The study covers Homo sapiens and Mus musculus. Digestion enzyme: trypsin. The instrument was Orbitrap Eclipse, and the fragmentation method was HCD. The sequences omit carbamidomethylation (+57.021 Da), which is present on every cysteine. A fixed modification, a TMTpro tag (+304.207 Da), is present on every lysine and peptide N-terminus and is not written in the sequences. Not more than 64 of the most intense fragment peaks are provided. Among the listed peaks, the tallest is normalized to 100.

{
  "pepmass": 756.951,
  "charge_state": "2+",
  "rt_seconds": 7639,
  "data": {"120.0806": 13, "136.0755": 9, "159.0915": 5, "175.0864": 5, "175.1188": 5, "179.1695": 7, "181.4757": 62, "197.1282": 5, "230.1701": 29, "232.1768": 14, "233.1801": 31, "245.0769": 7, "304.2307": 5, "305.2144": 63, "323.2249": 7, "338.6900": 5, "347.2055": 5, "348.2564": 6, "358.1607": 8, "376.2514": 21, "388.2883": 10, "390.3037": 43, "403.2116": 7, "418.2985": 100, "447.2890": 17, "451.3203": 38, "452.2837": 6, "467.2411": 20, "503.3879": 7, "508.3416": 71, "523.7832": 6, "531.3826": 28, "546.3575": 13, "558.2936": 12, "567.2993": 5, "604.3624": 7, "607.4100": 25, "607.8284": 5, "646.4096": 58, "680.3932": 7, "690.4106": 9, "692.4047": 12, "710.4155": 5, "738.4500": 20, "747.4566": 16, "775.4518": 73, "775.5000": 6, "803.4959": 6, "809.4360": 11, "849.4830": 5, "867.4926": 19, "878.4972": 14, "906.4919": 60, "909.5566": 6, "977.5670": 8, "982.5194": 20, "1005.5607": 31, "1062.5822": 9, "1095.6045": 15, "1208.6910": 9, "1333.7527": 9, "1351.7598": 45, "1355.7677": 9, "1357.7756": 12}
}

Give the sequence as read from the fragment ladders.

The precursor has m/z 756.951 and charge 2+, which gives a neutral mass of 1511.887 Da.

y ions: C-terminus first, starting mass water plus a proton (19.018):
y1 451.3203: +432.3025 = K(+304.21)
y2 508.3416: +57.0213 = G
y3 607.4100: +99.0684 = V
y4 738.4500: +131.0400 = M
y5 867.4926: +129.0426 = E
y6 982.5194: +115.0268 = D
y7 1095.6045: +113.0851 = L/I
MH+ minus the last y ion: 417.29 = L/I with the terminal +304.21

Here is the b series, read from the N-terminus and starting from a proton (1.007):
b1 418.2985: +417.2912 = L/I with the terminal +304.21
b2 531.3826: +113.0841 = L/I
b3 646.4096: +115.0270 = D
b4 775.4518: +129.0422 = E
b5 906.4919: +131.0401 = M
b6 1005.5607: +99.0688 = V
b7 1062.5822: +57.0215 = G
From the last b ion up to MH+ less water: 432.30 = K(+304.21)

The peptide assignment is LIDEMVGK, for which the calculated mass is 1511.888 Da. Telling L from I takes more than these masses.

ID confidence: 99%
Fragment assignments: 451.32 (y1), 508.34 (y2), 607.41 (y3), 738.45 (y4), 867.49 (y5), 982.52 (y6), 1095.60 (y7), 418.30 (b1), 531.38 (b2), 646.41 (b3), 775.45 (b4), 906.49 (b5), 1005.56 (b6), 1062.58 (b7), 849.48 (y5-H2O), 390.30 (a1), 503.39 (a2), 747.46 (a4), 878.50 (a5), 977.57 (a6), 245.08 (DE internal), 358.16 (IDE internal), 305.21 (intact tag)